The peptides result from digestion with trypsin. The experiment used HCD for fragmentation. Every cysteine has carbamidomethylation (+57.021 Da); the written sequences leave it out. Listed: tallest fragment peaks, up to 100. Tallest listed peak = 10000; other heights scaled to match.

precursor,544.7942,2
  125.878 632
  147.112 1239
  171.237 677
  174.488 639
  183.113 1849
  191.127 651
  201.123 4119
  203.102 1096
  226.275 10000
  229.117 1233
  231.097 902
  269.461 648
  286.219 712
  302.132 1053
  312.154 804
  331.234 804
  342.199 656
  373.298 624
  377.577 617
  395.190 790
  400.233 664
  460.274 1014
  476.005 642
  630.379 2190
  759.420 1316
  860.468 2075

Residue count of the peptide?
10 amino acid residues.

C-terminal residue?
K, that is, lysine.

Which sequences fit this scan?
EVTEAVELAK - confident

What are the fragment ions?
201.12: a2
630.38: y6
860.47: y8
759.42: y7
147.11: y1
229.12: b2
302.13: int TEA
460.27: y4
312.15: b3-18
331.23: y3
342.20: int VEL

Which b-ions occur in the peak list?
b2.

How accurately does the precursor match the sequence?
Error in ppm: -2.1 (calculated m/z 544.7953).